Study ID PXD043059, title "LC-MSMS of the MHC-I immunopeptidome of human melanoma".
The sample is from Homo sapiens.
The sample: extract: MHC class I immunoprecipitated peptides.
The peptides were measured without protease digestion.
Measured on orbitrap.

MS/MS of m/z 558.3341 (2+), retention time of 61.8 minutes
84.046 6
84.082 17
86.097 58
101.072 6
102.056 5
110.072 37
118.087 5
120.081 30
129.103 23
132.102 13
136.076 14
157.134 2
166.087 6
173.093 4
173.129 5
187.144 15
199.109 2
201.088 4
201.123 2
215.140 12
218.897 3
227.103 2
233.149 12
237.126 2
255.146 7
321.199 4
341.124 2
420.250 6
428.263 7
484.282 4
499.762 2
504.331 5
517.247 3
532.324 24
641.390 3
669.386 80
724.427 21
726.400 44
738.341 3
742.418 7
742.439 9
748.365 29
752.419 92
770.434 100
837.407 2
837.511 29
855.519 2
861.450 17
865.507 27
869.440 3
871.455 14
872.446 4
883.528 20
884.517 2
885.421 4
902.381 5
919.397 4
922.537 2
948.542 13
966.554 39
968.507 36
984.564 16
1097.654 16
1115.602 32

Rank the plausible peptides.
- RLYVHTLTI (prob. 99%)

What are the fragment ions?
132.102 -> y1 | 233.149 -> y2 | 532.324 -> b4 | 669.386 -> b5 | 770.434 -> b6 | 883.528 -> b7 | 984.564 -> b8 | 215.140 -> y2-H2O | 752.419 -> b6-H2O | 865.507 -> b7-H2O | 966.554 -> b8-H2O | 504.331 -> a4 | 641.390 -> a5 | 742.439 -> a6 | 855.519 -> a7 | 86.097 -> L/I immonium | 110.072 -> H immonium | 136.076 -> Y immonium

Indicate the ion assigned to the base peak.
The ion b6 accounts for m/z 770.434: the first 6 residues (RLYVHT), charge 1+.

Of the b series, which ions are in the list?
b4, b5, b6, b7 and b8.

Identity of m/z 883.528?
m/z 883.528 represents b7, namely the first 7 residues (RLYVHTL), charge 1+.